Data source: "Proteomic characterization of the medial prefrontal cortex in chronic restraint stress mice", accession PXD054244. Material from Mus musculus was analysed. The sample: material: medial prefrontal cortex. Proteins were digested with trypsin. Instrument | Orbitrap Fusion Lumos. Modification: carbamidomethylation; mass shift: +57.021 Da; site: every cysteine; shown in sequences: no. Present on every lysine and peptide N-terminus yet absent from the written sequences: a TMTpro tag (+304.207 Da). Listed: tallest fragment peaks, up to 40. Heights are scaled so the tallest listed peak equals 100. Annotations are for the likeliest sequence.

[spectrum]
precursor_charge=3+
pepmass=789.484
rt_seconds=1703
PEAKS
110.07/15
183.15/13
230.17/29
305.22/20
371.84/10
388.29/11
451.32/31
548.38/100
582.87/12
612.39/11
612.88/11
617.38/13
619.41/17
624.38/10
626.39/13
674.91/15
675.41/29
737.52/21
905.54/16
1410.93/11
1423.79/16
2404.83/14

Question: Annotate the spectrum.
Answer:
- y1 +K, 451.32
- y2 +P, 548.38
- y3 +A, 619.41
- y6 +GTQ, 905.54
- b1 +K, 737.52
- b6(2+), 626.39
- b7(2+) +P, 674.91
- b6-H2O(2+), 617.38
- intact tag, 305.22

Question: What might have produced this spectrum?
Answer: KLANSEPIGTQAPK (confidence 99%)